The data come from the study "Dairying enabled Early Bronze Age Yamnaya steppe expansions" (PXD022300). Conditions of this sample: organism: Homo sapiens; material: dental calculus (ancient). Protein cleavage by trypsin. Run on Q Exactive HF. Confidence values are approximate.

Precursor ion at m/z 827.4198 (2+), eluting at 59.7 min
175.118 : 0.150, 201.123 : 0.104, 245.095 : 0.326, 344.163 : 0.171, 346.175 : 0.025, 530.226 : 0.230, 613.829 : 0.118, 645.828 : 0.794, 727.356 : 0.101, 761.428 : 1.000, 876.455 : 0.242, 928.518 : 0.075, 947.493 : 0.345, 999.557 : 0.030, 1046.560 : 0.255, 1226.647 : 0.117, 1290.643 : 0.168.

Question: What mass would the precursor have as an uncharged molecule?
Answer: A neutral mass of 1652.825 Da follows from (m/z − 1.00728) × 2.

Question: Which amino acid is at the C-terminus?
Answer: That is arginine (R).

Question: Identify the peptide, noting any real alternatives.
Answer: VTYPM[Oxidation]VADPTGFLAR - 99%

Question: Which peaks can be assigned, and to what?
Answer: y7+ at 761.43 | y12++ at 645.83 | y9+ at 947.49 | internal PM[Oxidation] at 245.10 | y10+ at 1046.56 | y8+ at 876.46 | internal PM[Oxidation]VAD at 530.23 | internal PM[Oxidation]V at 344.16 | y12+ at 1290.64 | y1+ at 175.12 | y12-CH4SO++ at 613.83 | y12-CH4SO+ at 1226.65 | b2+ at 201.12 | y13++ at 727.36 | b3-H2O+ at 346.18

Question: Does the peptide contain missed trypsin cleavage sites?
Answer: Zero missed sites.

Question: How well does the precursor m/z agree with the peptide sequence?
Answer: Against the calculated m/z of 827.4189, the error is +1.1 ppm.

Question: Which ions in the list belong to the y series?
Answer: y1, y7, y8, y9, y10, y12 and y13.